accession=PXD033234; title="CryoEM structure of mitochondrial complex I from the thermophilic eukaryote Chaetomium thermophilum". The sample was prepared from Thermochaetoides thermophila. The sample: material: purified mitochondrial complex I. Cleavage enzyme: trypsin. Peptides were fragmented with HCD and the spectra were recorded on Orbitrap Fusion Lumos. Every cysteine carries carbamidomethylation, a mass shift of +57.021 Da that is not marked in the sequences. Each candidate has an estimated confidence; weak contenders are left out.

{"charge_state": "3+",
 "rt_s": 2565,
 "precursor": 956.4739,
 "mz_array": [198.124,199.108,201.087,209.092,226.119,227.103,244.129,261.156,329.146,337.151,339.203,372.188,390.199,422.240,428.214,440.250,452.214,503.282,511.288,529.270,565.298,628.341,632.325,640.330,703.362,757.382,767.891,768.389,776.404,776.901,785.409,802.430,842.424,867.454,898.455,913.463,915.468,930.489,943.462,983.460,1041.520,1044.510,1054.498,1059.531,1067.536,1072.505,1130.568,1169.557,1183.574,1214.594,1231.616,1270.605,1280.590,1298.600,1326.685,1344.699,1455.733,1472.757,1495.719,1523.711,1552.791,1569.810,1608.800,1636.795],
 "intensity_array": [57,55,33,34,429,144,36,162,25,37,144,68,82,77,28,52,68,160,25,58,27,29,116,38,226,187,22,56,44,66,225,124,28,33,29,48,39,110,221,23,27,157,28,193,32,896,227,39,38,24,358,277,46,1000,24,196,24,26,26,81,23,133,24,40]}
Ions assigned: 198.124 internal PQ-28 | 199.108 internal EP-28 | 201.087 internal AE | 209.092 internal EP-18 | 226.119 internal PQ | 227.103 internal EP | 244.129 y2-17 | 261.156 y2 | 329.146 internal AEQ | 339.203 internal PQL | 372.188 y3-18 | 390.199 y3 | 428.214 internal AEQV | 440.250 internal PQLT | 452.214 internal PEPQ | 503.282 y4 | 511.288 internal PQLTA | 529.270 b5 | 565.298 internal PEPQL | 628.341 b6 | 632.325 y5 | 640.330 internal PQLTAE | 703.362 y6 | 757.382 b7 | 776.404 y14-18^2+ | 776.901 y14-17^2+ | 785.409 y14^2+ | 802.430 y7 | 898.455 y16^2+ | 913.463 y8-17 | 915.468 a8 | 930.489 y8 | 943.462 b8 | 1041.520 y9-18 | 1044.510 a9 | 1054.498 b9-18 | 1059.531 y9 | 1072.505 b9 | 1130.568 y10 | 1169.557 b10 | 1214.594 y11-17 | 1231.616 y11 | 1270.605 a11 | 1280.590 b11-18 | 1298.600 b11 | 1326.685 y12-18 | 1344.699 y12 | 1455.733 y13-17 | 1472.757 y13 | 1495.719 a13 | 1523.711 b13 | 1552.791 y14-17 | 1569.810 y14 | 1608.800 a14 | 1636.795 b14
Potential peptides: {"DTVGRVEWEPEPQLTAEQVAELENK": "almost certain"}
Modified residues: none; Chemical formula: C124H195N33O45; Calculated mass: 2866.3985 Da; Precursor error: +0.5 ppm; Bond coverage: 19 of 24; Source protein: NADH-ubiquinone oxidoreductase-like protein (CTHT_0029890, G0S8H4); Observed mass: 2866.400 Da